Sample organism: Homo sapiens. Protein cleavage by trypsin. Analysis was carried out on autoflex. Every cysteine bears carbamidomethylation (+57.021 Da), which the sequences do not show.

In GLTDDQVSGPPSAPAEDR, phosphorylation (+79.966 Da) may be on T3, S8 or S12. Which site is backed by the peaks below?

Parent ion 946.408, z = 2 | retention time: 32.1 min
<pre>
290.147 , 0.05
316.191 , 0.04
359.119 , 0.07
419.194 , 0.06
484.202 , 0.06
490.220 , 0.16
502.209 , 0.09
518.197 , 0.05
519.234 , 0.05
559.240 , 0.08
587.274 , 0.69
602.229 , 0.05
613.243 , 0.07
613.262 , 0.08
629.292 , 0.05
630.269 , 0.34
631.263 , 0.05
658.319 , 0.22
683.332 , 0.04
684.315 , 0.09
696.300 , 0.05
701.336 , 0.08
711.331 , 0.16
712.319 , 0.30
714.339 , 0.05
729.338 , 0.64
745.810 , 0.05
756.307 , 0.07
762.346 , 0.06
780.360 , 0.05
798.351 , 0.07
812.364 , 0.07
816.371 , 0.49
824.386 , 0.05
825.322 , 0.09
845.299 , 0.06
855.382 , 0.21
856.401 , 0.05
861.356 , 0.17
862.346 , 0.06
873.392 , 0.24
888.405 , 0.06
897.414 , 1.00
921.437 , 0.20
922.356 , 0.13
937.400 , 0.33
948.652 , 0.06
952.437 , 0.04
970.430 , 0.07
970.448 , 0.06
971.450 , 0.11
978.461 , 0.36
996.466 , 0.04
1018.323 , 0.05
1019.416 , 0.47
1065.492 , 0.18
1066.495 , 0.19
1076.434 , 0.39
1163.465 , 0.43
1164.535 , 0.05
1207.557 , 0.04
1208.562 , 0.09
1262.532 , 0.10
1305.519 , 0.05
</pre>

The site is S12, that is, GLTDDQVSGPPS(+79.97)APAEDR. The assignment to S12 agrees with b8 at 816.371, y9 at 1019.416 and y10 at 1076.434, while the assignment to S8 does not. A fit to b7 at 729.338, b8 at 816.371 and y9 at 1019.416 is obtained with S12 and not with T3.

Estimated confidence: secure, 99%
What each peak is: 897.414 [prec-H3PO4++] | 587.274 [y5] | 729.338 [b7] | 816.371 [b8] | 1019.416 [y9] | 1163.465 [y11] | 1076.434 [y10] | 978.461 [y10-H3PO4] | 630.269 [b6] | 937.400 [prec-H2O++] | 712.319 [b7-NH3] | 873.392 [b9] | 658.319 [y6] | 855.382 [b9-H2O] | 921.437 [y9-H3PO4] | 1066.495 [y11-H3PO4 isotope] | 1065.492 [y11-H3PO4] | 861.356 [y16++] | 490.220 [y4] | 711.331 [b7-H2O] | 922.356 [y8] | 1262.532 [y12] | 502.209 [b5] | 825.322 [y7] | 359.119 [internal DDQ] | 812.364 [y16-H3PO4++] | 613.243 [b6-NH3] | 798.351 [b8-H2O] | 970.448 [b10] | 419.194 [y3] | 484.202 [b5-H2O] | 1305.519 [b13] | 290.147 [y2] | 824.386 [y8-H3PO4] | 1207.557 [b13-H3PO4] | 952.437 [b10-H2O]